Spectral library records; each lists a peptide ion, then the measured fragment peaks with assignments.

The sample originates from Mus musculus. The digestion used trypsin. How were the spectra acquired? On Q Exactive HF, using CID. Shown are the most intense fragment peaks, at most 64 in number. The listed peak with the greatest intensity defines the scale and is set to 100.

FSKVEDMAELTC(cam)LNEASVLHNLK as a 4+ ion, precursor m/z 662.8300
(290.158,6)|(330.128,6)|(357.184,7)|(376.120,7) (internal EDM)|
(466.209,7)|(468.194,7)|(474.212,8)|(494.271,7) (y(4)-NH3)|
(511.300,23) (y(4))|(546.229,7)|(562.268,7)|(583.931,7)|
(585.267,7)|(597.817,7)|(598.293,9)|(619.326,8)|
(619.353,9) (y(11) 2+)|(623.372,18)|(624.399,18)|(631.827,6)|
(647.337,7)|(690.364,9) (y(12)-H2O 2+)|(690.848,7) (y(12)-NH3 2+)|(706.337,33) (b(6))|
(723.454,10) (y(6))|(725.379,6)|(730.346,9)|(734.406,20)|
(745.884,6)|(747.892,6)|(761.368,8)|(765.887,6)|
(776.330,7)|(780.400,8)|(797.423,7) (y(14)-H2O 2+)|(798.400,9)|
(803.359,7)|(810.487,18) (y(7))|(820.374,7)|(822.388,8)|
(837.383,42) (b(7))|(840.397,13)|(864.475,7)|(871.405,8)|
(881.480,8)|(881.522,37) (y(8))|(908.419,26) (b(8))|(1010.553,23) (y(9))|
(1019.521,7)|(1037.457,100) (b(9))|(1111.441,17)|(1124.607,31) (y(10))|
(1397.726,43) (y(12))|(1498.766,90) (y(13))|(1533.724,11)|(1611.852,36) (y(14))|
(1620.740,12) (b(14)-H2O)|(1721.888,13)|(1729.818,26)|(1729.828,32)|
(1730.920,6)|(1740.895,25) (y(15))|(1747.864,21)|(1857.909,27)
Confidence: 99%

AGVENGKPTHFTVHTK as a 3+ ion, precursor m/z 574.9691
(199.107,9) (internal PT)|(228.138,11) (b(3))|(253.102,9)|(367.212,16) (y(3)-H2O)|
(372.637,10)|(385.218,25) (y(3))|(399.216,9)|(401.220,11)|
(433.712,9)|(465.228,9)|(484.283,10) (y(4))|(487.255,10) (b(10)-H2O 2+)|
(493.183,11)|(493.590,12)|(494.279,16)|(498.345,8)|
(500.260,11)|(502.588,10)|(511.266,8)|(517.568,9)|
(525.784,9)|(526.933,8)|(539.489,11)|(552.265,10)|
(555.263,9)|(567.212,10)|(568.271,10)|(568.753,9)|
(569.307,12)|(569.633,9)|(585.333,42) (y(5))|(586.297,12)|
(598.335,17) (y(10) 2+)|(666.823,13)|(675.351,19) (y(12)-NH3 2+)|(679.300,10)|
(683.887,11)|(708.885,8)|(714.402,14) (y(6)-H2O)|(731.365,16)|
(732.413,28) (y(6))|(736.365,13) (b(8)-NH3)|(758.408,8)|(779.336,15)|
(792.405,10)|(797.918,13) (y(14) 2+)|(862.444,10)|(869.463,35) (y(7))|
(921.465,11)|(933.472,9)|(937.362,19)|(965.486,10)|
(1049.563,23) (y(9)-H2O)|(1067.553,26)|(1067.570,63) (y(9))|(1101.561,19)|
(1252.697,37) (y(11))|(1343.645,21)|(1366.726,75) (y(12))|(1477.749,90) (y(13)-H2O)|
(1495.761,100) (y(13))|(1576.822,12) (y(14)-H2O)|(1594.828,27) (y(14))|(1652.853,50)
Confidence: 99%